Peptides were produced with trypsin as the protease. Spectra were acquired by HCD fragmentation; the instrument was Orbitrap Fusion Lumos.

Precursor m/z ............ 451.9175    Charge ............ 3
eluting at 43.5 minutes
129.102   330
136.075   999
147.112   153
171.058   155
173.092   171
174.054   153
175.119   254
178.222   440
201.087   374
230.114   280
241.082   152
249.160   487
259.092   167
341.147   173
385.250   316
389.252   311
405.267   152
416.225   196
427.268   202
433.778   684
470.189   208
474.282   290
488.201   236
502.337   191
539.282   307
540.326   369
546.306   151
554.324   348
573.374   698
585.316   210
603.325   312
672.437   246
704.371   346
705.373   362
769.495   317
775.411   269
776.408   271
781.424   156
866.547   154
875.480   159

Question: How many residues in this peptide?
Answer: A total of 11 residues.

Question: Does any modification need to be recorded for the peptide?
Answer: Yes. Modification entry: a diglycine remnant of ubiquitin on K10.

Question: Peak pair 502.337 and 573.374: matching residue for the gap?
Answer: Gap 71.037: alanine (A), residue mass 71.037.

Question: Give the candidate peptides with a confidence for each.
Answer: EETQPPVALK(gg)K
Confidence: 98%

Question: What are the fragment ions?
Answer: 573.374: y4 | 433.778: y7++ | 129.102: y1-H2O | 769.495: y6 | 385.250: y6++ | 389.252: y2 | 672.437: y5 | 488.201: b4 | 470.189: b4-H2O | 427.268: int ALK(gg) | 502.337: y3 | 259.092: b2 | 866.547: y7 | 147.112: y1 | 241.082: b2-H2O

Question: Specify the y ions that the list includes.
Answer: y1, y2, y3, y4, y5, y6 and y7.

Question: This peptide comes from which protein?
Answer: SERPINE1 mRNA-binding protein 1 (SERBP1, Q8NC51), residues 93 to 103.